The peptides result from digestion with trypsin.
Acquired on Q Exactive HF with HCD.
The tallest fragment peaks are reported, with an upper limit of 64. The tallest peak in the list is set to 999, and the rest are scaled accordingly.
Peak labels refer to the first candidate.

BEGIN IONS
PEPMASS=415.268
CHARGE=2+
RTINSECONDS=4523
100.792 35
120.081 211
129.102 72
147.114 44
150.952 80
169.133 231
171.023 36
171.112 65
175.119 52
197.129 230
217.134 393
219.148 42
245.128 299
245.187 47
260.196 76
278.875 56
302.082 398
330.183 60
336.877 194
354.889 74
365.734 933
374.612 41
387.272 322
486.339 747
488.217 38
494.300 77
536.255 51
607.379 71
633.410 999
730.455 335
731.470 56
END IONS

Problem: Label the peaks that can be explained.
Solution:
120.081,immonium F
169.133,a_2
175.119,y_1
197.129,b_2
217.134,PF-CO internal
245.128,PF internal
365.734,y_6^2
387.272,y_3
486.339,y_4
633.410,y_5
730.455,y_6

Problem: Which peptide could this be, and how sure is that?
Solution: VPFVIVR
Match confidence: 0.99
Alternatives: none in contention

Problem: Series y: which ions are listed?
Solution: y1, y3, y4, y5 and y6.

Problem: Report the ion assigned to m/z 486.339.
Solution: m/z 486.339 is assigned as y_4, that is, the last 4 residues (VIVR), charge 1+.

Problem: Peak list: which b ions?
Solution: b2.

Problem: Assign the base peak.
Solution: The signal at m/z 633.410 corresponds to y_5, namely the last 5 residues (FVIVR), charge 1+.